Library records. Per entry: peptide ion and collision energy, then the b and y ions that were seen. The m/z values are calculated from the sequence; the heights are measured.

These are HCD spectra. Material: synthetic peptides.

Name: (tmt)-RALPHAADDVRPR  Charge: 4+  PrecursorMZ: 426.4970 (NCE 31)
175.119	7	y1
264.174	100	y4 2+
268.840	2	b5 3+
272.172	7	y2
285.700	1	b3 2+
321.688	4	y5 2+
334.226	1	b4 2+
402.756	11	b5 2+
414.720	1	y7 2+
438.274	5	b6 2+
450.238	4	y8 2+
473.793	3	b7 2+
518.768	1	y9 2+
531.306	11	b8 2+
567.294	2	y10 2+
570.393	2	b3
588.820	48	b9 2+

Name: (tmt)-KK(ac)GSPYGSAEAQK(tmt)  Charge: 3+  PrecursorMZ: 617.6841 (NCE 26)
252.671	8	y2 2+
264.689	9	b2 2+
336.716	12	b4 2+
376.276	79	y1
466.774	23	b6 2+
495.285	23	b7 2+
504.334	84	y2
528.371	12	b2
538.801	29	b8 2+
575.371	100	y3
590.314	67	y9 2+
638.840	61	b10 2+
672.424	75	b4
674.359	31	b11 2+
704.414	74	y4
738.388	19	b12 2+
775.451	28	y5
862.483	14	y6
919.505	45	y7
932.540	11	b6

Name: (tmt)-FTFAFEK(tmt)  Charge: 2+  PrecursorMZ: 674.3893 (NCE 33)
376.276	84	y1
377.239	100	b1
478.286	60	b2
505.318	40	y2
625.355	44	b3
652.387	82	y3
696.392	58	b4
723.424	46	y4
843.460	21	b5
870.492	35	y5
971.540	45	y6

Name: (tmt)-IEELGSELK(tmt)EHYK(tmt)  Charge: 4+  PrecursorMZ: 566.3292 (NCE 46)
338.703	7	y3 2+
343.254	35	b1
376.276	58	y1
472.297	76	b2
539.339	75	y2
581.853	9	y5 2+
601.339	100	b3
638.395	7	y6 2+
676.398	19	y3
702.916	2	y7 2+
714.424	16	b4
729.434	10	b9 2+
746.432	3	y8 2+
771.445	24	b5
774.943	4	y9 2+
793.956	4	b10 2+
805.441	8	y4
831.485	4	y10 2+
858.477	11	b6
960.528	3	y12 2+
987.520	10	b7
1100.604	3	b8

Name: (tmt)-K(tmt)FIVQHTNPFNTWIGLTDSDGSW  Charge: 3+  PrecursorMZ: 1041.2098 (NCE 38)
205.097	29	y1
292.129	18	y2
294.218	2	b1 2+
367.752	2	b2 2+
424.294	8	b3 2+
473.828	10	b4 2+
537.857	35	b5 2+
551.210	3	y5
587.428	18	b1
606.387	36	b6 2+
656.911	30	b7 2+
713.932	100	b8 2+
734.497	15	b2
762.459	18	b9 2+
767.284	2	y7
835.993	18	b10 2+
847.581	24	b3
893.014	32	b11 2+
943.538	14	b12 2+
946.649	25	b4
1036.578	5	b13 2+
1074.708	33	b5
1093.120	2	b14 2+
1121.630	3	b15 2+
1211.766	11	b6
1312.814	6	b7
1426.857	15	b8

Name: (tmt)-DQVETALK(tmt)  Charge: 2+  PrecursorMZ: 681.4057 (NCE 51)
345.197	100	b1
376.276	22	y1
473.256	65	b2
489.360	9	y2
560.397	4	y3
572.324	19	b3
661.445	3	y4
701.367	24	b4
790.487	1	y5
802.414	11	b5
873.452	2	b6

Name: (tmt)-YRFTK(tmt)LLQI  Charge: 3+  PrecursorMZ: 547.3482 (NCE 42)
132.102	45	y1
260.160	50	y2
275.171	64	b2 2+
393.234	27	b1
549.335	18	b2
577.858	55	b5 2+
634.400	100	b6 2+
690.942	64	b7 2+
797.451	36	b4

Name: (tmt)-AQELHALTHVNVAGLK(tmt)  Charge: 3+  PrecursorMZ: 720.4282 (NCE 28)
301.207	3	b1
376.276	26	y1
404.729	14	b5 2+
429.266	2	b2
440.248	26	b6 2+
489.360	11	y2
496.790	22	b7 2+
533.832	32	y8 2+
546.381	55	y3
547.314	28	b8 2+
558.308	8	b3
584.356	13	y9 2+
615.843	82	b9 2+
617.418	97	y4
640.898	6	y10 2+
665.377	100	b10 2+
671.393	11	b4
676.417	9	y11 2+
716.487	29	y5
722.399	88	b11 2+
744.946	5	y12 2+
771.933	94	b12 2+
801.488	7	y13 2+
807.452	45	b13 2+
808.451	20	b5
830.530	98	y6
835.962	12	b14 2+
879.489	14	b6
892.504	12	b15 2+
929.598	38	y7
992.573	15	b7
1066.657	10	y8
1093.620	12	b8
1167.705	6	y9

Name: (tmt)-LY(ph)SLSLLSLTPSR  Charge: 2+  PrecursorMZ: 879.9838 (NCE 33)
175.119	33	y1
262.151	3	y2
343.254	57	b1
359.204	100	y3
460.251	56	y4
573.336	22	y5
586.284	23	b2
660.367	52	y6
673.316	14	b3
773.452	29	y7
786.400	26	b4
873.432	19	b5
886.536	18	y8
973.568	32	y9
986.516	22	b6
1086.652	9	y10
1099.600	40	b7
1173.684	16	y11
1186.632	6	b8
1299.716	4	b9
1400.764	7	b10
1416.713	21	y12
1584.849	9	b12

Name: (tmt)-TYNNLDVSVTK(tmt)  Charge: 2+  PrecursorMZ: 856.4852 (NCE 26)
331.218	37	b1
376.276	42	y1
477.323	50	y2
494.281	24	b2
576.392	21	y3
608.324	20	b3
663.424	47	y4
722.367	25	b4
762.492	84	y5
835.451	25	b5
877.519	38	y6
950.478	100	b6
990.603	20	y7
1049.547	34	b7
1104.646	20	y8
1136.578	19	b8
1218.689	26	y9
1235.647	19	b9
1336.695	19	b10
1381.752	28	y10

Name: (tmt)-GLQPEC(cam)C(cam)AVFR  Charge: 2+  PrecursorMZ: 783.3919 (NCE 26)
175.119	27	y1
287.192	19	b1
322.187	7	y2
400.276	36	b2
421.256	3	y3
519.728	4	y8 2+
528.334	100	b3
652.324	5	y5
754.430	29	b5
812.354	20	y6
914.460	7	b6
1038.450	100	y8
1074.491	6	b7
1145.528	17	b8
1166.508	23	y9
1244.596	19	b9
1279.592	11	y10
1391.665	21	b10

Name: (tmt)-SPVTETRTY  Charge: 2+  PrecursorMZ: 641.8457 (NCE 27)
182.081	4	y1
283.129	10	y2
317.202	69	b1
500.785	38	b7 2+
513.323	16	b3
540.278	98	y4
551.309	15	b8 2+
614.371	12	b4
669.320	3	y5
743.414	100	b5
770.368	7	y6
844.461	8	b6
869.436	4	y7
966.489	86	y8

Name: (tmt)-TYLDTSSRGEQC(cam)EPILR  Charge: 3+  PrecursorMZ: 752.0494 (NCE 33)
175.119	25	y1
498.340	38	y4
722.392	50	b4
766.878	100	y13 2+
878.904	38	b13 2+
983.973	12	b15 2+